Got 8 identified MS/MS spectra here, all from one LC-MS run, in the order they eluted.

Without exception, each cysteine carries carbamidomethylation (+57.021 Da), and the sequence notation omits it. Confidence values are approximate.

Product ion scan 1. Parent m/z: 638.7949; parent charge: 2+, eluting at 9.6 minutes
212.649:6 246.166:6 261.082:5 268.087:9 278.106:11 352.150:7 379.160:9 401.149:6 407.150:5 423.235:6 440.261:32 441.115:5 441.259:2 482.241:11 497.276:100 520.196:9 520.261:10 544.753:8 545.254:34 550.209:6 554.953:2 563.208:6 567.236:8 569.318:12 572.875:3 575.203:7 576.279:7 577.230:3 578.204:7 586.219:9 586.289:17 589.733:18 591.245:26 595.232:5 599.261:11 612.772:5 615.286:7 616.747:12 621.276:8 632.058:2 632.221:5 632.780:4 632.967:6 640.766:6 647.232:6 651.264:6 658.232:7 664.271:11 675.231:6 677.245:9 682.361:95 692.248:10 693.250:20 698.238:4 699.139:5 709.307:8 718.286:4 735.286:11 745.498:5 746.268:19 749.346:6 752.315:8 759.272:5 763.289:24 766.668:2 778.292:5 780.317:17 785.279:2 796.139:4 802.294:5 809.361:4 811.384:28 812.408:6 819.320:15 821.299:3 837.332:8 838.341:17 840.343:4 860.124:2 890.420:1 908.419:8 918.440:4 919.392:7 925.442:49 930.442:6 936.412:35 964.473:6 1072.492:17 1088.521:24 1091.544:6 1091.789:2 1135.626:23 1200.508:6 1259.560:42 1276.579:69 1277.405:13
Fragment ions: y4 440.261; y5 497.276; y7 682.361; y9 925.442; y10 1088.521; y10++ 544.753; b3 352.150; b5 595.232; b7 780.317; b8 837.332; y4-NH3 423.235; y9-NH3 908.419; y11-H2O++ 586.289; b5-H2O 577.230; b5-NH3 578.204; b6-NH3 692.248; b7-NH3 763.289; b8-H2O 819.320; a5 567.236; a7 752.315; precursor 1276.579; int TYN 379.160
Putative IDs:
* STYNENAGPPAR | 0.90
Mods: none
Elemental formula: C53H81N17O20
Bonds covered: 5 of 11
Neutral mass: 1275.575 Da

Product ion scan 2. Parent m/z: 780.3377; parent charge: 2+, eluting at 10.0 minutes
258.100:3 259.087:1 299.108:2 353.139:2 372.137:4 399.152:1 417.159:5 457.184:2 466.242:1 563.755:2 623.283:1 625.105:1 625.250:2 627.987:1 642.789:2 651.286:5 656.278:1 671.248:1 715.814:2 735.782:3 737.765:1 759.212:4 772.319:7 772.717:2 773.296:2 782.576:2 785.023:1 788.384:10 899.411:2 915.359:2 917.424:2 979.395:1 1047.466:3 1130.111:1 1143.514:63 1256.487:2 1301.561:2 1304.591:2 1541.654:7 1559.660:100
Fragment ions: y7 788.384; y8 917.424; y10 1143.514; y12 1301.561; y12++ 651.286; y13++ 715.814; b2 259.087; b4 417.159; y8-H2O 899.411; y10-NH3++ 563.755; y12-NH3++ 642.789; b4-H2O 399.152; b6-H2O 625.250; precursor 1559.660
Putative IDs:
* EEGTPEEPEQEGTK | 0.90
Mods: none
Elemental formula: C63H98N16O30
Bonds covered: 5 of 13
Neutral mass: 1558.661 Da

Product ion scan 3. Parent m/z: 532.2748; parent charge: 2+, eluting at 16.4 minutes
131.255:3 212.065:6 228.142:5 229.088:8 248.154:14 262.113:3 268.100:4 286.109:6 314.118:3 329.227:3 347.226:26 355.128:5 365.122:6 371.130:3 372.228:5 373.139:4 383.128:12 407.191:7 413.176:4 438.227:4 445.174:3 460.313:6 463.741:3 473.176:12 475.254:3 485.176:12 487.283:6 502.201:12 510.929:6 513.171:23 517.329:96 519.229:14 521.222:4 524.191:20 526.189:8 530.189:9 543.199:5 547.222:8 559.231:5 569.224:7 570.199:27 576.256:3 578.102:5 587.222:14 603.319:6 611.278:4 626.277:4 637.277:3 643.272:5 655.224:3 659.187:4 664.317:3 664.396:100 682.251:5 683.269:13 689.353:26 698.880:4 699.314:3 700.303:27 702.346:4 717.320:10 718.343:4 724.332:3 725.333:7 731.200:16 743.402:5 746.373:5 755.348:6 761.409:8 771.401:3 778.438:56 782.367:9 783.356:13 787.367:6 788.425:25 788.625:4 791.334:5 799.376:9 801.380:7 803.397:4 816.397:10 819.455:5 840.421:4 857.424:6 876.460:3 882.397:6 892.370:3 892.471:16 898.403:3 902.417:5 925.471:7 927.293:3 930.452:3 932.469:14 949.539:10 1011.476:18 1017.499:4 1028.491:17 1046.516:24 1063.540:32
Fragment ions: y2 248.154; y3 347.226; y4 460.313; y5 517.329; y6 664.396; y7 778.438; y8 892.471; y9++ 475.254; b4 286.109; b6 547.222; b8 717.320; b9 816.397; y7-NH3 761.409; y8-NH3++ 438.227; y9-NH3 932.469; b4-H2O 268.100; b5-NH3 383.128; b6-NH3 530.189; b7-NH3 587.222; b8-H2O 699.314; b8-NH3 700.303; b9-NH3 799.376; a6 519.229; precursor 1063.540
Putative IDs:
* GGGNNFGIVTK | 0.99
Mods: none
Elemental formula: C46H74N14O15
Bonds covered: 8 of 10
Neutral mass: 1062.535 Da

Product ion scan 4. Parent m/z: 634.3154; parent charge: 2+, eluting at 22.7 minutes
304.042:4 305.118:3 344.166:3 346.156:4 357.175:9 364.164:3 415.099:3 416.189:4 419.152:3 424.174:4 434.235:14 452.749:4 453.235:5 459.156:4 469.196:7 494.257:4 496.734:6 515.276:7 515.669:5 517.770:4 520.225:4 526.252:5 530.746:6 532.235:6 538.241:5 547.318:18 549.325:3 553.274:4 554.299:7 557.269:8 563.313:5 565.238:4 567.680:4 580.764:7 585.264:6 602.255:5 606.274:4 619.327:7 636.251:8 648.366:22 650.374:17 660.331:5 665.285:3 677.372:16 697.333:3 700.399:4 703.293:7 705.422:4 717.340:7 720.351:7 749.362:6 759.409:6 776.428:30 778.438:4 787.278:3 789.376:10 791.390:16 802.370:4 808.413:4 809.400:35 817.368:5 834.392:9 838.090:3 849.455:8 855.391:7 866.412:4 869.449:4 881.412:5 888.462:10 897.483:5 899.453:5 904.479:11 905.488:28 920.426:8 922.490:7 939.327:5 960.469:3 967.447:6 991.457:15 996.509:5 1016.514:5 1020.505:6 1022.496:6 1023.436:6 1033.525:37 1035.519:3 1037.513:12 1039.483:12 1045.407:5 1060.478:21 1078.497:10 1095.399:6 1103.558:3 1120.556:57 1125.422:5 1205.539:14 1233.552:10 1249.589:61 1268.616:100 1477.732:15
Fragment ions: y3 434.235; y4 547.318; y5 648.366; y6 776.428; y7 904.479; y7++ 452.749; y8 1033.525; y9 1120.556; b7 834.392; b5-H2O 602.255; b6-H2O 703.293; b7-NH3 817.368
Putative IDs:
* FSEQQTLWTK | 0.99
Mods: none
Elemental formula: C58H86N14O18
Bonds covered: 7 of 9
Neutral mass: 1266.616 Da

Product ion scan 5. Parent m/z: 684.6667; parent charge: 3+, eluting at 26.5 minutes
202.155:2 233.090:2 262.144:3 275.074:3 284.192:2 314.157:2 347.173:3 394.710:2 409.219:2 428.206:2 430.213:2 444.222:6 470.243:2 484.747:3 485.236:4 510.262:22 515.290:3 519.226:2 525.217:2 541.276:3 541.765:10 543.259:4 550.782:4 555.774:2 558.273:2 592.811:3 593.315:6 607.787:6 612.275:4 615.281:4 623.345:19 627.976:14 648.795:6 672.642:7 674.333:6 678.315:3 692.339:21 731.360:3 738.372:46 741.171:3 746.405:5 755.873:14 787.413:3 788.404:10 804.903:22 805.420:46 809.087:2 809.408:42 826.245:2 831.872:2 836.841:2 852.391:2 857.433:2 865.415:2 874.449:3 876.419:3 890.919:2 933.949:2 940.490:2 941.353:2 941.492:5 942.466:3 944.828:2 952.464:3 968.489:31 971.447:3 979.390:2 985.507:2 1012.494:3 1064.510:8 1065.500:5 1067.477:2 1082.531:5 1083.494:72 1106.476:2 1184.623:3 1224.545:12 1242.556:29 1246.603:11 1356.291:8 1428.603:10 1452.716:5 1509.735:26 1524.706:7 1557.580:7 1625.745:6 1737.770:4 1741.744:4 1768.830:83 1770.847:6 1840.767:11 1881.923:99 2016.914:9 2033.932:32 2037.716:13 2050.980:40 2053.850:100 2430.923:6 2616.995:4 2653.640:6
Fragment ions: y7 746.405; y8 874.449; y12 1184.623; y12++ 592.811; y14 1452.716; y15 1509.735; y16++ 804.903; y17 1768.830; y18 1881.923; y18+++ 627.976; b3 284.192; b4 444.222; b7 731.360; y8-NH3 857.433; y17-NH3++ 876.419
Putative IDs:
* GIICVGMHPGGVQTQIAEGK | 0.90
Mods: only the fixed ones
Elemental formula: C87H146N26O27S2
Bonds covered: 9 of 19
Neutral mass: 2050.978 Da

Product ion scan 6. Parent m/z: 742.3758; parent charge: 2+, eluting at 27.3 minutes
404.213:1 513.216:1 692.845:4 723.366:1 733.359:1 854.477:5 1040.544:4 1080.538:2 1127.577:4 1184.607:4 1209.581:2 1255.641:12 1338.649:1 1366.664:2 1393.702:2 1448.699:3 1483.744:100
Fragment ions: y3 404.213; y7 854.477; y8 1040.544; y9 1127.577; y10 1184.607; y11 1255.641; y12++ 692.845; b10 1080.538; b11 1209.581; y6-H2O 723.366; y12-H2O 1366.664; precursor 1483.744
Putative IDs:
* VEAGSWLSHLEQK | 0.99
Mods: none
Elemental formula: C66H102N18O21
Bonds covered: 8 of 12
Neutral mass: 1482.737 Da

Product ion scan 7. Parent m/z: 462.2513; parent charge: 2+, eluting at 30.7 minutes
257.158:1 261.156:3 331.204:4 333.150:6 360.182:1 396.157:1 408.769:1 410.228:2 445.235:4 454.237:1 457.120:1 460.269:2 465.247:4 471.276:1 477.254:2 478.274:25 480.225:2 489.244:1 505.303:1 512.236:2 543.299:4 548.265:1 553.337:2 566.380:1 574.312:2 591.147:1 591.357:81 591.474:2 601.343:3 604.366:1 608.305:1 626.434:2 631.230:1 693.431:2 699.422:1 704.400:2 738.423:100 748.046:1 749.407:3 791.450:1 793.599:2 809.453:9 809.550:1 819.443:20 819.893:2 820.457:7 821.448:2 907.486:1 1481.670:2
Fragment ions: y3 331.204; y4 478.274; y5 591.357; y6 738.423; y7 809.453; b3 333.150; b7 749.407; y2-NH3 257.158; int FL 261.156; int FLFG 465.247
Putative IDs:
* NAFLFGVR | 0.99
Mods: none
Elemental formula: C44H66N12O10
Bonds covered: 6 of 7
Neutral mass: 922.488 Da

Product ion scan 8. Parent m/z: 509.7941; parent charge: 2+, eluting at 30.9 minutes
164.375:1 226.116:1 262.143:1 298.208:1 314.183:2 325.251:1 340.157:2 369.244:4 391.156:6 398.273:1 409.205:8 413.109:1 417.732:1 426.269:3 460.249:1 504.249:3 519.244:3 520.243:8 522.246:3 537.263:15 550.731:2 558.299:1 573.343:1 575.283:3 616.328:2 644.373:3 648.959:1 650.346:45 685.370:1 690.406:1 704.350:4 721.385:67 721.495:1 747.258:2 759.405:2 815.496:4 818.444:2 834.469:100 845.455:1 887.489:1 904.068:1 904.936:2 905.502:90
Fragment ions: y2 262.143; y3 409.205; y4 537.263; y5 650.346; y6 721.385; y7 834.469; y7++ 417.732; y8 905.502; b3 298.208; b4 369.244; y4-H2O 519.244; y4-NH3 520.243; y6-NH3 704.350; y8-H2O 887.489; int QFD 391.156; int LAIQ 426.269; int AIQF 460.249
Putative IDs:
* IALAIQFDK | 0.99
Mods: none
Elemental formula: C48H79N11O13
Bonds covered: 7 of 8
Neutral mass: 1017.574 Da

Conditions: The sample originates from Periconia digitata. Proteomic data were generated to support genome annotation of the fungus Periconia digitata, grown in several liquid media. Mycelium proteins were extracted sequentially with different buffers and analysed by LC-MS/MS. Conditions of this sample: strain: Y3 (CNCM I-4278); material: mycelium. Enzyme used for proteolysis: trypsin. Mass spectrometer used: timsTOF Pro.